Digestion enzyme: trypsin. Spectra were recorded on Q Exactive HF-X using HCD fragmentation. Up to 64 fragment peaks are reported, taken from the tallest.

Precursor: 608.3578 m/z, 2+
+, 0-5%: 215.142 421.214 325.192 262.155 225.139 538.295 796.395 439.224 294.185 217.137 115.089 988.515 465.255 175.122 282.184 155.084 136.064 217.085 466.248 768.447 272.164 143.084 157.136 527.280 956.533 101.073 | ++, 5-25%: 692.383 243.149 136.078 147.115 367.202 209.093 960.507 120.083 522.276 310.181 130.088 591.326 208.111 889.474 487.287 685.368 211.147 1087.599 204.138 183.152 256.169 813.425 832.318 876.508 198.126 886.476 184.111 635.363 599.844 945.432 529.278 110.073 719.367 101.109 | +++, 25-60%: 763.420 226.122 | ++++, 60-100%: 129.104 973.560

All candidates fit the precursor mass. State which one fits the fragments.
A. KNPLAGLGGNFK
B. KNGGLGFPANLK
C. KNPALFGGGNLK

The peptide is KNPLAGLGGNFK (A). Count of matched b and y ions: 11 for A, 4 for B and 6 for C.

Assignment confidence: 99%
Assignments: 101.109: a1 | 120.083: immonium F | 129.104: y1-H2O | 130.088: y1-NH3 | 147.115: y1 | 183.152: PL-CO internal | 211.147: PL internal | 225.139: b2-H2O | 226.122: b2-NH3 | 243.149: b2 | 282.184: PLA internal | 294.185: y2 | 325.192: NPL internal | 465.255: y4 | 487.287: y10^2+ | 522.276: y5 | 599.844: p-NH3^2+ | 635.363: y6 | 692.383: y7 | 763.420: y8 | 876.508: y9 | 956.533: y10-NH3 | 973.560: y10 | 1087.599: y11
Probable second peptide in the scan: NKKPVGSGPFQFVEYK [z=3] - 310.181: y2 | 439.224: y3 | 538.295: y4 | 685.368: y5 | 768.447: b8 | 813.425: y6